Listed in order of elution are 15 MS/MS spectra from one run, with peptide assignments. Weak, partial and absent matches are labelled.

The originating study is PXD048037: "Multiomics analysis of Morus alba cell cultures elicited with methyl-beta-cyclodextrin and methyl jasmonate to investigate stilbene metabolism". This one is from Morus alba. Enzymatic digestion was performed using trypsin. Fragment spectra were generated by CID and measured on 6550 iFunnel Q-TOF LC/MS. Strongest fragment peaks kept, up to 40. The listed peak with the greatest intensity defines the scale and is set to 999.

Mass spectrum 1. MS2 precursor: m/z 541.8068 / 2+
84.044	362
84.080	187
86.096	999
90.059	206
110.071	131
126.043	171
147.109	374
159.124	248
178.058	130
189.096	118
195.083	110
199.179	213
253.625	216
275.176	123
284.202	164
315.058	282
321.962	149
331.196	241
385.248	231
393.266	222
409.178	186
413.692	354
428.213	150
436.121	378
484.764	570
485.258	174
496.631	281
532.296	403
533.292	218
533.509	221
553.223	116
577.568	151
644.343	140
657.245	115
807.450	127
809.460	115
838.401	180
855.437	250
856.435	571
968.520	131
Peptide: ILGHKEEQK picked at isotope +1, 0.90
Matched intensity: 47% | Source protein: Dehydrin ERD10 (L484_011671, W9RF95)
Matched peaks: Imm-E-H2O = 84.044; Imm-K-NH3 = 84.080; Imm-L/I = 86.096; Imm-H = 110.071; a2 = 199.179; y2 = 275.176; b3 = 284.202; y7²⁺ = 428.213; y8²⁺ = 484.764; p-H2O²⁺ = 532.296; b7 = 807.450; y7-NH3 = 838.401; y7 = 855.437; y7 M+1 = 856.435; y8 = 968.520

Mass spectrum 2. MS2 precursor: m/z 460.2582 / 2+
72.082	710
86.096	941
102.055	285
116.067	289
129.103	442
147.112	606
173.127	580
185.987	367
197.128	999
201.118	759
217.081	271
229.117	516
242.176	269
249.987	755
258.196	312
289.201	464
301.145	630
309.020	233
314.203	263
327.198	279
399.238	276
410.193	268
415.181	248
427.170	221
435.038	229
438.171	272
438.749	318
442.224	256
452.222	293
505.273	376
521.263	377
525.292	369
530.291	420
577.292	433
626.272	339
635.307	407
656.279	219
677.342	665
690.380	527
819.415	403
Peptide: IK[Carbamyl]NPNYK, 0.20 / [Carbamyl]-IKNPNYK, 0.10
Matched peaks (first sequence): Imm-L/I = 86.096; y1-H2O = 129.103; y1 = 147.112; b3 = 399.238; y4 = 521.263; y5 = 635.307

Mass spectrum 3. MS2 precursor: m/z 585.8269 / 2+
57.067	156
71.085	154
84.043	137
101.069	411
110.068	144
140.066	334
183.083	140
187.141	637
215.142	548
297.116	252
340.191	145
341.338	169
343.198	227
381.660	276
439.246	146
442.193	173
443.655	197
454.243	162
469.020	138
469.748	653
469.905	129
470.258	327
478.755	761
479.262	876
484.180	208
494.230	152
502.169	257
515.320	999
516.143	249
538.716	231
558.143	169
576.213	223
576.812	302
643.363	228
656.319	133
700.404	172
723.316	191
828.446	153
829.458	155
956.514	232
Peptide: TIQQGQPATVK, 0.35
Matched peaks: Imm-Q-NH3 = 84.043; a2 = 187.141; b2 = 215.142; b3 = 343.198; y9-H2O²⁺ = 469.748; y9-NH3²⁺ = 470.258; y9²⁺ = 478.755; y5 = 515.320; p-H2O²⁺ = 576.812; y7 = 700.404; y8 = 828.446; y9 = 956.514

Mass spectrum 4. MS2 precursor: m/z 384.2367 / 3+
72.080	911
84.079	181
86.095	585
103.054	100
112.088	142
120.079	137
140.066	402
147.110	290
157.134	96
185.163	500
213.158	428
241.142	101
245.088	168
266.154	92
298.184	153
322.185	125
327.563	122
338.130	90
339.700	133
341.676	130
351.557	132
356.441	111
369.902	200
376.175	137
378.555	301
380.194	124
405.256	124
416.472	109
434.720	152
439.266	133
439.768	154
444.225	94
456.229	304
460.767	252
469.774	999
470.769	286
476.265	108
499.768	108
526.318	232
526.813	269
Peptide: not identified

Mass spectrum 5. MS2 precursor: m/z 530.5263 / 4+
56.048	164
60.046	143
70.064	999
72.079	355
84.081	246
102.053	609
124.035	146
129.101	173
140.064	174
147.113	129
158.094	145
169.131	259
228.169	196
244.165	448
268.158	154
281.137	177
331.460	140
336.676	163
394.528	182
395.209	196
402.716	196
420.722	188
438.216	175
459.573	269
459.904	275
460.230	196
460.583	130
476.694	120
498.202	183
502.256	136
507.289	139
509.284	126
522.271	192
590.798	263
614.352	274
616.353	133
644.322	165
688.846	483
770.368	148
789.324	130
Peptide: VKVSEAQ[Deamidated]PVAAYHHVEEPK, 0.65 / VKVSEAQPVAAYHHVEEPK picked at isotope +1, 0.15
Matched peaks (first sequence): Imm-P = 70.064; Imm-V = 72.079; Imm-K-NH3 = 84.081; y1-H2O = 129.101; y1 = 147.113; b2 = 228.169; y2 = 244.165; b8²⁺ = 420.722; y7²⁺ = 438.216; y12³⁺ = 459.573; y12³⁺ M+1 = 459.904; y4 = 502.256; y10²⁺ = 590.798; b6 = 614.352; y12²⁺ = 688.846

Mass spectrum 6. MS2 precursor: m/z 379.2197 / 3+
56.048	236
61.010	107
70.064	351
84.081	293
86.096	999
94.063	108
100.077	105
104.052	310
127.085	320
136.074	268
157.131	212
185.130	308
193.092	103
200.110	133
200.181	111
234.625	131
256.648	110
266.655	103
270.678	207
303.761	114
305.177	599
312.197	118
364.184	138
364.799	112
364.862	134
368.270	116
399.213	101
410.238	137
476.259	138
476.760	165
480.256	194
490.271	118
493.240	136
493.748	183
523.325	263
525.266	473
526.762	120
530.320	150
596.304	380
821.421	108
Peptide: IAIAK[Carbamyl]AGYTGK, 0.90
Matched intensity: 53% | Source protein: phosphopyruvate hydratase (L484_003561, W9RDF9)
Matched peaks: Imm-K-NH3 = 84.081; Imm-L/I = 86.096; Imm-Y = 136.074; a2 = 157.131; b2 = 185.130; y4²⁺ = 234.625; b5²⁺ = 270.678; y3 = 305.177; y9²⁺ = 476.259; y9²⁺ M+1 = 476.760; b5-NH3 = 523.325; y5 = 525.266; y6 = 596.304; y8-NH3 = 821.421

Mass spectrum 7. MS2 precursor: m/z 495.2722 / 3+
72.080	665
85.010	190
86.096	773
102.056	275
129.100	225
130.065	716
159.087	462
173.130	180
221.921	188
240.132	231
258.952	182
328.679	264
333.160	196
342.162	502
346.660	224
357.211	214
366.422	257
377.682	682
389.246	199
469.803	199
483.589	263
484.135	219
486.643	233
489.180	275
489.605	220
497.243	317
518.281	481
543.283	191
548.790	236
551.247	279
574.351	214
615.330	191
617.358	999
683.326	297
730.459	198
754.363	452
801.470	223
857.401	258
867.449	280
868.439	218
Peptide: RPENWALVEK[Carbamyl]AK, 0.25 / RPENWALVEKAK[Carbamyl], 0.15
Matched peaks (first sequence): Imm-V = 72.080; Imm-L/I = 86.096; Imm-E = 102.056; y1-H2O = 129.100; b5-H2O²⁺ = 333.160; b5²⁺ = 342.162; y6-NH3²⁺ = 357.211; b6²⁺ = 377.682; y3 = 389.246; p-NH3³⁺ = 489.605; b4 = 497.243; y4 = 518.281; y5 = 617.358; b5 = 683.326; y6 = 730.459; b6 = 754.363; y7 = 801.470; b7 = 867.449

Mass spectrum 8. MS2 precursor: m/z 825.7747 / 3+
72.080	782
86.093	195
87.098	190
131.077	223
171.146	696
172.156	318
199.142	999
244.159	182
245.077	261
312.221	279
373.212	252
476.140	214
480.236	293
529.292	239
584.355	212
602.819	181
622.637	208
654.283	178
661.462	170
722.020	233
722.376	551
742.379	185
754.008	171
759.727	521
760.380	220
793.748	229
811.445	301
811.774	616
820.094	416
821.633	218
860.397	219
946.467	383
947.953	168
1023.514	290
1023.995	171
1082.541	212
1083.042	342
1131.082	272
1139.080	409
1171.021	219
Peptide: VVLTK[Carbamyl]DTTTIVGDGSTQEAVNKR, 0.30
Matched peaks: Imm-V = 72.080; a2 = 171.146; b2 = 199.142; b14²⁺ = 722.376; y21³⁺ = 759.727; p-NH3³⁺ = 820.094; y18²⁺ = 946.467; y19-NH3²⁺ = 1023.514; y20²⁺ = 1082.541; y20²⁺ M+1 = 1083.042; y21²⁺ = 1139.080

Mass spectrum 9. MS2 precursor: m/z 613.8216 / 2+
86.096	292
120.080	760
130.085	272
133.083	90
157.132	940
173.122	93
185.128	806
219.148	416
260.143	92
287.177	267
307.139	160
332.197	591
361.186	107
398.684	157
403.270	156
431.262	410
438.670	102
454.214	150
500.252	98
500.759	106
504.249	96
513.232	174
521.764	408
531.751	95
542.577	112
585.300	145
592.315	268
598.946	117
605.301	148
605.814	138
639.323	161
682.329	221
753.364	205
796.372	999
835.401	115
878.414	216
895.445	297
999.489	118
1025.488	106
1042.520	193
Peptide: unidentified

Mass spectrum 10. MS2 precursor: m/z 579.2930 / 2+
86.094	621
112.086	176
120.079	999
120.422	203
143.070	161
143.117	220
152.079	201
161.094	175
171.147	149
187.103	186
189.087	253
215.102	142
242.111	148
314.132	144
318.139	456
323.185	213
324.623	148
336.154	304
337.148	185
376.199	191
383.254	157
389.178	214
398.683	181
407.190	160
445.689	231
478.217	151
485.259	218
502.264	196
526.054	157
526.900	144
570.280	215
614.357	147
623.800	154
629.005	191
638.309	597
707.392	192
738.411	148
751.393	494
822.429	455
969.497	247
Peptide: STFALC[Carbamidomethyl]GFVR, 0.65
Matched peaks: Imm-L/I = 86.094; Imm-R-NH3 = 112.086; Imm-F = 120.079; a2 = 161.094; b2 = 189.087; b3 = 336.154; y6²⁺ = 376.199; b4-H2O = 389.178; b4 = 407.190; y8²⁺ = 485.259; b5-H2O = 502.264; p-H2O²⁺ = 570.280; y5 = 638.309; y6 = 751.393; y7 = 822.429; y8 = 969.497

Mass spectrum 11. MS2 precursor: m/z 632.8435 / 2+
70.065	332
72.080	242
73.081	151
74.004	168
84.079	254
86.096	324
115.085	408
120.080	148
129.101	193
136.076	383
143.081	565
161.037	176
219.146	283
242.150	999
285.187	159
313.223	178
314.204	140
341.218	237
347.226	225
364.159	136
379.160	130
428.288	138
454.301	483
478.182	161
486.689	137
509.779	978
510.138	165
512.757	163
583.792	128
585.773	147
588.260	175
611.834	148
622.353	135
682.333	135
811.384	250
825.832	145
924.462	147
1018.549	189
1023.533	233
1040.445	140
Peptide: unassigned

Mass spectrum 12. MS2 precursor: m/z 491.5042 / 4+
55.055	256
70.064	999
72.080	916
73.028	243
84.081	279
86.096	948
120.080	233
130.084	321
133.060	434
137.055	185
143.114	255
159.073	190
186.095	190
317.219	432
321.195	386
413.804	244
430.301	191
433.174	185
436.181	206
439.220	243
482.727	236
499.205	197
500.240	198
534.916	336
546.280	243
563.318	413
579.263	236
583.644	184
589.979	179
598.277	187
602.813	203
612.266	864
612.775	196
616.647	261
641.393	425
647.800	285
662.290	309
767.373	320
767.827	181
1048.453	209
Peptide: DC[Carbamidomethyl]GLTIVLSPEVPNLIGK + a calcium ion in place of two protons (+37.947 Da) (site open), 0.40
Matched peaks: Imm-P = 70.064; Imm-V = 72.080; Imm-K-NH3 = 84.081; Imm-L/I = 86.096; y1-NH3 = 130.084; y3 = 317.219; y4 = 430.301; y10²⁺ = 546.280; y11²⁺ = 602.813; y6 = 641.393

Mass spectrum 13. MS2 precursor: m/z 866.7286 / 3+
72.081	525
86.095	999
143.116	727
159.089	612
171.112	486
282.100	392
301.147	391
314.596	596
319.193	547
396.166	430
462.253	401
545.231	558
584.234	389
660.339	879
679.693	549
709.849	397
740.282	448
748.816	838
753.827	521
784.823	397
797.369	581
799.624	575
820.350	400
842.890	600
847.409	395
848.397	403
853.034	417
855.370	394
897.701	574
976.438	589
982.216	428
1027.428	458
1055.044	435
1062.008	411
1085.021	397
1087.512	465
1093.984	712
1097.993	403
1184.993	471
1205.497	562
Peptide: unknown

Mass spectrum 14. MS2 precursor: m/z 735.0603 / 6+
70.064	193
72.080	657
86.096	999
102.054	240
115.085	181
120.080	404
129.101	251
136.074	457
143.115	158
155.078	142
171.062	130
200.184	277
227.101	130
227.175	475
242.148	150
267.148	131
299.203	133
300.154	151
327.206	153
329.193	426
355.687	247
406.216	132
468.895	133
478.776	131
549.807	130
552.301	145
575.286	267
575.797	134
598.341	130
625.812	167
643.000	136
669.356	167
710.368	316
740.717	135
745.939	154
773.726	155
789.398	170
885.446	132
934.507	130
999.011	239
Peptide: LLEPIKEQFPIISYADFYQLAGVVAVEVTGGPEVPFHPGR with a sodium ion in place of a proton (+21.982 Da) (unlocalised), 0.40
Matched peaks: Imm-P = 70.064; Imm-V = 72.080; Imm-L/I = 86.096; Imm-E = 102.054; Imm-F = 120.080; Imm-Y = 136.074; int(EP) = 227.101; b2 = 227.175; int(QL) = 242.148; y3 = 329.193; y6²⁺ = 355.687; b9²⁺ = 549.807; y11²⁺ = 575.286; b10²⁺ = 598.341; y12²⁺ = 625.812; y6 = 710.368; b13-H2O²⁺ = 745.939; y17²⁺ = 885.446; b8-NH3 = 934.507; y20²⁺ = 999.011

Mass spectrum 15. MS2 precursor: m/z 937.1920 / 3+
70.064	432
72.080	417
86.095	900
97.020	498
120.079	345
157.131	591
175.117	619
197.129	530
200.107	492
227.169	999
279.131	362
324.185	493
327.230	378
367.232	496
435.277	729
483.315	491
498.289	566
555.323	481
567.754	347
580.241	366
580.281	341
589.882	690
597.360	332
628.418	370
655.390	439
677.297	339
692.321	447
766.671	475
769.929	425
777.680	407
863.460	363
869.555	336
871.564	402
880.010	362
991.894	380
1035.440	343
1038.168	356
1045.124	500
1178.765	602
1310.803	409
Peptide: ELVAALPEMFPDSVMPVLLQAAVLVR picked at isotope +1, 0.60
Matched peaks: Imm-P = 70.064; Imm-V = 72.080; Imm-L/I = 86.095; Imm-F = 120.079; y1 = 175.117; b3-H2O = 324.185; y8²⁺ = 435.277; y9-NH3²⁺ = 483.315; y11²⁺ = 589.882; b6 = 597.360; y6 = 628.418; y8 = 869.555; y11 = 1178.765